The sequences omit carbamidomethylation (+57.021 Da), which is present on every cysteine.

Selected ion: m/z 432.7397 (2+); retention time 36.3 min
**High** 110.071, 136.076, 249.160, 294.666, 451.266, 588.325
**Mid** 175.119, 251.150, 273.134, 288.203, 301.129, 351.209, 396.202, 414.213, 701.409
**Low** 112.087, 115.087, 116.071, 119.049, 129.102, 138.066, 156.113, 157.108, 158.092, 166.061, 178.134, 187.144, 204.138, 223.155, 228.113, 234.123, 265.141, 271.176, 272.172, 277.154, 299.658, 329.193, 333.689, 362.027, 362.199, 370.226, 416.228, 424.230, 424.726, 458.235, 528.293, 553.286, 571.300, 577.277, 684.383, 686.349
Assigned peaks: y_1 (175.119) | y_2 (288.203) | y_3 (451.266) | y_4 (588.325) | y_4^2 (294.666) | y_5 (701.409) | y_5^2 (351.209) | b_2 (277.154) | b_3 (414.213) | b_4 (577.277) | y_1-H2O (157.108) | y_1-NH3 (158.092) | y_2-NH3 (271.176) | y_4-NH3 (571.300) | y_5-NH3 (684.383) | b_3-H2O (396.202) | a_2 (249.160) | p-NH3^2 (424.230) | int. LH-CO (223.155) | int. LH (251.150) | int. HY-CO (273.134) | int. HY (301.129) | immonium H (110.071) | immonium R-NH3 (112.087) | immonium Y (136.076)
Top hit: YLHYIR [0.80] or YLHYLR [0.15]

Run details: Sample organism: Homo sapiens. These are HCD spectra.